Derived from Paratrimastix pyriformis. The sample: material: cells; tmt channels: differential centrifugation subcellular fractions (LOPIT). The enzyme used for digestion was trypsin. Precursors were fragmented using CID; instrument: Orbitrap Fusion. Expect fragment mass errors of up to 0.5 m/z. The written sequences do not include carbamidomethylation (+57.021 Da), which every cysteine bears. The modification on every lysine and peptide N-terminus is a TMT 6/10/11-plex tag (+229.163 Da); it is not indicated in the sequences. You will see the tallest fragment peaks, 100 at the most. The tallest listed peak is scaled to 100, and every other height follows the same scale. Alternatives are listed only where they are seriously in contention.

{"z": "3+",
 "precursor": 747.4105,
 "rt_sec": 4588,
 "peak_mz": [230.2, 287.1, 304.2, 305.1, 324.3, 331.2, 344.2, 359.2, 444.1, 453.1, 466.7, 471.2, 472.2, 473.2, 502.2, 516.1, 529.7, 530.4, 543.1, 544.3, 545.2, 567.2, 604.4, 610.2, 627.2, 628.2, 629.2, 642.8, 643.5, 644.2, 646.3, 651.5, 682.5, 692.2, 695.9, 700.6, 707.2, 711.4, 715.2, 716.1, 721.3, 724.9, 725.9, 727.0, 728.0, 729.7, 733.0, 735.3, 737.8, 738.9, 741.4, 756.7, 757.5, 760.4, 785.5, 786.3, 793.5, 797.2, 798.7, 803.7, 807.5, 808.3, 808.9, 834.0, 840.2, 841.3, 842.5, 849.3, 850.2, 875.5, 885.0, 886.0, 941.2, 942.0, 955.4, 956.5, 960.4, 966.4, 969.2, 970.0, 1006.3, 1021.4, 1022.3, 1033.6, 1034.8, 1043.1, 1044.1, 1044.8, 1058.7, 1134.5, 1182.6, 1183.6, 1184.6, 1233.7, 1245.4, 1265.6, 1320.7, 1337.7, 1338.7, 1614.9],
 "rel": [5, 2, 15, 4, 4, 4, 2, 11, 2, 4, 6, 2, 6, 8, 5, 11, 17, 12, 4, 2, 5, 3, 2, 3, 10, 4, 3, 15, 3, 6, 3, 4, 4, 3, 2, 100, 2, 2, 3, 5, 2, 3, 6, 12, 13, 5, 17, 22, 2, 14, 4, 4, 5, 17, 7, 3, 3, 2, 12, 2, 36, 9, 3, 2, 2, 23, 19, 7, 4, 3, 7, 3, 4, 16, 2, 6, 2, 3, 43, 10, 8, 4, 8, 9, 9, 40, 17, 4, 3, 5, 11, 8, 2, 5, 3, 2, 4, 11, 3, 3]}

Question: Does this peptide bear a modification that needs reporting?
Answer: Nope.

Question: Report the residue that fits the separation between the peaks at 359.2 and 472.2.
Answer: They sit 113.0 apart, and that matches leucine or isoleucine (L/I) (residue mass 113.1).

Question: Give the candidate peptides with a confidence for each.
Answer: EIATGKPEDITPPEER (99%)

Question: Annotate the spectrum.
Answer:
ion	m/z
y2	304.2
y4	530.4
y5	627.2
y7	841.3
y8	956.5
y10	1182.6
y14^2+	885.0
y15^2+	942.0
b1	359.2
b2	472.2
b6	1058.7
b6^2+	529.7
b8^2+	642.8
b9^2+	700.6
b11^2+	807.5
b14^2+	969.2
b15^2+	1033.6
y2-NH3	287.1
a1	331.2
b11-H2O^2+ or y12^2+	798.7
y5 M+1	628.2
y10 M+1	1183.6